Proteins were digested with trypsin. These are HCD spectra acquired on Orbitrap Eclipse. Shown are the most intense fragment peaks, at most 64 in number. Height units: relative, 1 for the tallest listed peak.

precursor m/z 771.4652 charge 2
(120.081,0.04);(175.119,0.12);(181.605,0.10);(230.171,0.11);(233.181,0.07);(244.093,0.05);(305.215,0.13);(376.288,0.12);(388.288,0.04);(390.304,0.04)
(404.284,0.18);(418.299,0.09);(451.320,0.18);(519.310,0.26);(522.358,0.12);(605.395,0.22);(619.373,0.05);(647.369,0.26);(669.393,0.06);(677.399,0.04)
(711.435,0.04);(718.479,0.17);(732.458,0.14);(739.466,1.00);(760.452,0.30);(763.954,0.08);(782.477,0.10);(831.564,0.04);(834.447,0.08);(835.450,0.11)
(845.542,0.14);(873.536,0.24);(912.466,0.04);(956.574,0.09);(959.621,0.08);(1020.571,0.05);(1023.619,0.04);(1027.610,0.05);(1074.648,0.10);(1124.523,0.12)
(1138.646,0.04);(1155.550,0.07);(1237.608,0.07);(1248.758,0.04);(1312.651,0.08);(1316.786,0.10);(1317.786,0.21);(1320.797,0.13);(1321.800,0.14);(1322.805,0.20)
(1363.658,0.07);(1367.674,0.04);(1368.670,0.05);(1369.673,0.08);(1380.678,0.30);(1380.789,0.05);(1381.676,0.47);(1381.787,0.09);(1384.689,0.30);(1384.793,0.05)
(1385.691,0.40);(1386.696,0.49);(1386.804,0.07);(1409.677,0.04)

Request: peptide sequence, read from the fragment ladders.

A neutral mass of 1540.916 Da follows from the precursor at m/z 771.4652 with charge 2+.

y series from the C-terminal end, starting value H2O + H+ (19.018):
y1 451.320: +432.302 = K(+304.21)
y2 522.358: +71.038 = A
y3 669.393: +147.035 = M(+15.99)
y4 782.477: +113.084 = L/I
y6 1023.619: +241.142 = tentatively L/I + Q, order unknown
y7 1138.646: +115.027 = D
Delta mass, final y ion to intact peptide (MH+): 403.28 = V with the terminal +304.21

Series: b; read from: N-terminus; start: a proton (1.007):
b1 404.284: +403.277 = V with the terminal +304.21
b2 519.310: +115.026 = D
b3 647.369: +128.059 = Q
b4 760.452: +113.083 = L/I
b5 873.536: +113.084 = L/I
b6 1020.571: +147.035 = M(+15.99)
MH+ less water exceeds the last b ion by 503.34, corresponding to tentatively A + K(+304.21), order unknown

[TMTpro]-VDQIIM[Oxidation]AK[TMTpro] matches; calculated mass 1540.914 Da. Note that the steps do not separate L from I.

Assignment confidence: 99%
Fragment ions: 305.215 tag ion, 376.288 a1, 404.284 b1, 451.320 y1, 519.310 b2, 522.358 y2, 605.395 y3-CH4SO, 619.373 a3, 647.369 b3, 669.393 y3, 718.479 y4-CH4SO, 732.458 a4, 739.466 parent-CH4SO^2, 760.452 b4, 782.477 y4, 831.564 y5-CH4SO, 845.542 a5, 873.536 b5, 956.574 b6-CH4SO, 959.621 y6-CH4SO, 1020.571 b6, 1023.619 y6, 1027.610 b7-CH4SO, 1074.648 y7-CH4SO, 1138.646 y7